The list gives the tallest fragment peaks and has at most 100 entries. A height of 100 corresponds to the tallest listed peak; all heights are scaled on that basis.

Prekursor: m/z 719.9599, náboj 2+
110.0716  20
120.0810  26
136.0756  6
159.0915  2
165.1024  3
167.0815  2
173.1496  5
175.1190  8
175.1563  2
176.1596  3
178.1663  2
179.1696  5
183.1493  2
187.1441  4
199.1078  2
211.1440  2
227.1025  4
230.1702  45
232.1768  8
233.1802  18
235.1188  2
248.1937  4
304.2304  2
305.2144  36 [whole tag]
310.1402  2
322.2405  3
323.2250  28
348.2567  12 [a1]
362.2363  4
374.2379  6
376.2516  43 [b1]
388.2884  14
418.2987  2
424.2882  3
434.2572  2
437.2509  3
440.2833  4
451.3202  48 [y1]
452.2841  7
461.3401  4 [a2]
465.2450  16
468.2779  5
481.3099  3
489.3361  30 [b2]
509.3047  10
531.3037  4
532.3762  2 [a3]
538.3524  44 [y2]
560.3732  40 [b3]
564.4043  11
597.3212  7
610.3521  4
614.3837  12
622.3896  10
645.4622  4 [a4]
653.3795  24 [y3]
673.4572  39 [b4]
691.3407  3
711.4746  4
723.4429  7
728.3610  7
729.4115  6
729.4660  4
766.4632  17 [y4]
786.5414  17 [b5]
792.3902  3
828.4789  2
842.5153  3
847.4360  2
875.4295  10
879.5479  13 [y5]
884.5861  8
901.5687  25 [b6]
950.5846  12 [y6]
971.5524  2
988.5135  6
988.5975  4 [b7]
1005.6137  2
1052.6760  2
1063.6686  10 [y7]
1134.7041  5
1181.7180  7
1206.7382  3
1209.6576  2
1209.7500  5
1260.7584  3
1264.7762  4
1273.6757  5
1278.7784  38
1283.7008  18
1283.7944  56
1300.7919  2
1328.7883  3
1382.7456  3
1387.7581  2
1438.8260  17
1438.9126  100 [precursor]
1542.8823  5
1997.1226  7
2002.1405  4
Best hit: [TMTpro]-ALALIDSK[TMTpro]
Match probability: 99%
Other candidates: n/a
Monoisotopic mass: 1437.9052 Da
Precursor mass error: +0.0 ppm
Intensity explained: 47%
Bond coverage: 7 of 7
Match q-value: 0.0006
From protein: Vinculin (VCL, A0A9F2N7E9)
Protein positions: 269-276

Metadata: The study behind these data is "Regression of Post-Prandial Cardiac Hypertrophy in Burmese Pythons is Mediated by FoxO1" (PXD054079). Organism: Python bivittatus. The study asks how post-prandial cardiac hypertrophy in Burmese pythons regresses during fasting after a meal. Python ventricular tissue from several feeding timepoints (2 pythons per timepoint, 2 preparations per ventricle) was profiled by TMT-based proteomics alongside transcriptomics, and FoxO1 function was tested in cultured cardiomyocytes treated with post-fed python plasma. Conditions of this sample: material: heart ventricle tissue; mixed: pooled feeding timepoints (TMT multiplex). Digestion: trypsin. MS used: Q Exactive HF-X. Processing: isotope clusters collapsed and converted to charge 1; other peaks left as measured.